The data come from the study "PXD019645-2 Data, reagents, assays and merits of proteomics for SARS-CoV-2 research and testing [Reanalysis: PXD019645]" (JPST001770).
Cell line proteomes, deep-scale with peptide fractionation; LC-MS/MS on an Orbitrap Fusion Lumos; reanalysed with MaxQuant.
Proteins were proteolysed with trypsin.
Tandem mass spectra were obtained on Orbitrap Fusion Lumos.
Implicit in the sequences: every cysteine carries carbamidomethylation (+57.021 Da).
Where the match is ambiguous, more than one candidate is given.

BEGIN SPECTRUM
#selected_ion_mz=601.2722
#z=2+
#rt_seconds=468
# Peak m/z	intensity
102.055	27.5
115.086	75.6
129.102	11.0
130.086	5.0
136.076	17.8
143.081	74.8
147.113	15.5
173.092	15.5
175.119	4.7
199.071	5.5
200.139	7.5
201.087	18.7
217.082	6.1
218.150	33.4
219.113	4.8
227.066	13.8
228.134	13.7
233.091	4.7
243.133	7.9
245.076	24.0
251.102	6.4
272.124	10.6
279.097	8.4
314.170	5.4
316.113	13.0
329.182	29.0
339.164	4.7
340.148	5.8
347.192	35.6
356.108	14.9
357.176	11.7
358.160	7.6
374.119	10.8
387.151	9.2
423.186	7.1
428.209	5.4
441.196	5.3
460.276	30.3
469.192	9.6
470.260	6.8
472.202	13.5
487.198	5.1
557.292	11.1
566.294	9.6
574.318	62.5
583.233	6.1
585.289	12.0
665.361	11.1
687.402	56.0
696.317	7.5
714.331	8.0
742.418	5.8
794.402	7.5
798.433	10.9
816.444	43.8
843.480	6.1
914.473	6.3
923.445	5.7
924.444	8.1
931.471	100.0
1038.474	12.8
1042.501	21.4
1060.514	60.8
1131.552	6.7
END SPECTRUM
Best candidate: YDEEVEVYR
Match confidence: 90%
Calculated monoisotopic mass: 1200.5299 Da | Error: -0.0 ppm | Matched intensity: 10% | Bonds covered: 6 of 8 | Order not fixed by the main ion series: E6-Y8
Peak identities: 175.119 (y1) | 566.294 (y4) | 665.361 (y5) | 794.402 (y6) | 923.445 (y7) | 1038.474 (y8) | 279.097 (b2) | 251.102 (a2) | 102.055 (immonium E) | 136.076 (immonium Y)